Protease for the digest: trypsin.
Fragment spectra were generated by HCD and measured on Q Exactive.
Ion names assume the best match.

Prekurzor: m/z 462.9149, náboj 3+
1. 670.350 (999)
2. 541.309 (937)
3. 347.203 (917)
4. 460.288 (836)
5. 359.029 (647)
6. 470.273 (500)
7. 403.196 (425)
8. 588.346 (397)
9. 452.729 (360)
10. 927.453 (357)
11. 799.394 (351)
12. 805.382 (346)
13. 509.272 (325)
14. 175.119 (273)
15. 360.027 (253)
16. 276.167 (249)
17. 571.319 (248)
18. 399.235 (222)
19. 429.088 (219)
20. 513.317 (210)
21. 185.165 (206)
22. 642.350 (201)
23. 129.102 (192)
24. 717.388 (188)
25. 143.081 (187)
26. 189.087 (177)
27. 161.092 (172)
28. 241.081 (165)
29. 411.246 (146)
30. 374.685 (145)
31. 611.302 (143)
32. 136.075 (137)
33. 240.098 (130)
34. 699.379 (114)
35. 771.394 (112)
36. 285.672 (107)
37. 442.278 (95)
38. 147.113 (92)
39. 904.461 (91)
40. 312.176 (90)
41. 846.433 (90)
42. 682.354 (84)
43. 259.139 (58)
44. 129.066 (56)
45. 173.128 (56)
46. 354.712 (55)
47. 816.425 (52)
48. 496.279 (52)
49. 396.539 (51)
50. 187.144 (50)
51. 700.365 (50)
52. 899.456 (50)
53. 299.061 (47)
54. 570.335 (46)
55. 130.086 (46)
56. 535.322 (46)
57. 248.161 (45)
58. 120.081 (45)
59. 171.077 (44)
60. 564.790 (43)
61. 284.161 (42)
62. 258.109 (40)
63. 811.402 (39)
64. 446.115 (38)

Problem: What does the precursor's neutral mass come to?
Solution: Computed: 1385.723 Da. Method: (m/z − 1.00728) × 3.

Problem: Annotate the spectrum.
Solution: 143.081 [internal AA], 175.119 [y1+], 240.098 [internal EQ-H2O], 258.109 [internal EQ], 259.139 [y2-NH3+], 276.167 [y2+], 285.672 [y5-H2O++], 347.203 [y3+], 399.235 [b3+], 442.278 [y4-H2O+], 460.288 [y4+], 470.273 [b4+], 513.317 [a5+], 541.309 [b5+], 570.335 [y5-H2O+], 571.319 [y5-NH3+], 588.346 [y5+], 670.350 [b6+], 699.379 [y6-H2O+], 700.365 [y6-NH3+], 717.388 [y6+], 771.394 [a7+], 799.394 [b7+], 846.433 [y7+], 899.456 [y8-H2O+], 927.453 [b8+]

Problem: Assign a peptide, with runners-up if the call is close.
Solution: RLEAAEEQLATR
P(correct): 0.99

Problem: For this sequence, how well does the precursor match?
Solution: The theoretical value, m/z 462.9160, yields a relative error of -2.5 ppm.

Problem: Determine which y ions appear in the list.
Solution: y1, y2, y3, y4, y5, y6 and y7.

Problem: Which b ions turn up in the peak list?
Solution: b3, b4, b5, b6, b7 and b8.